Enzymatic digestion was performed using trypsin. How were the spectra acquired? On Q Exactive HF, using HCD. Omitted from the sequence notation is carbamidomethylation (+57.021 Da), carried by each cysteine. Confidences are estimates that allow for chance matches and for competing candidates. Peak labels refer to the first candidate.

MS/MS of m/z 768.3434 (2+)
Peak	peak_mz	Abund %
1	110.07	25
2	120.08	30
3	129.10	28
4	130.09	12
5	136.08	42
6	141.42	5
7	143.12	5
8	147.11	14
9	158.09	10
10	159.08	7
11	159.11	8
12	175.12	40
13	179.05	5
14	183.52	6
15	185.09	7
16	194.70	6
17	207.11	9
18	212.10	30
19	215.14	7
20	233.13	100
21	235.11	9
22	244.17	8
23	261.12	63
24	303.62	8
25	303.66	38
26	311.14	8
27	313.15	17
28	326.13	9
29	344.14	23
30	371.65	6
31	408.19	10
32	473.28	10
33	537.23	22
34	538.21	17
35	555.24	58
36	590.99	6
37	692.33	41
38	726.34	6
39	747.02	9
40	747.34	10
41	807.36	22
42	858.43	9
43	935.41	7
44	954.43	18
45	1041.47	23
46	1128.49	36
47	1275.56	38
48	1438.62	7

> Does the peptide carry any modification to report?
No, none to report.

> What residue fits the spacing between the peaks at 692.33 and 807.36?
Gap of 115.03 observed, consistent with residue mass 115.03 for aspartate (D).

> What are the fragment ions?
Imm-F = 120.08, Imm-Y = 136.08, y1-NH3 = 158.09, int(AS) = 159.08, y1 = 175.12, int(FS-CO) = 207.11, a2 = 233.13, int(FS) = 235.11, b2 = 261.12, int(YF) = 311.14, b3 = 408.19, y7 = 692.33, y8 = 807.36, y9 = 954.43, y10 = 1041.47, y11 = 1128.49, y12 = 1275.56, y13 = 1438.62

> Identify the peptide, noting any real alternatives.
1. PYFSSFDSGASTNR, probability 0.99

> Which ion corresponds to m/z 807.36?
m/z 807.36 corresponds to y8, i.e. the last 8 residues (DSGASTNR), charge 1+.

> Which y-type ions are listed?
y1, y7, y8, y9, y10, y11, y12 and y13.

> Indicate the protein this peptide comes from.
Nucleoporin NUP42 (NUP42, O15504, Homo sapiens), residues 78 to 91.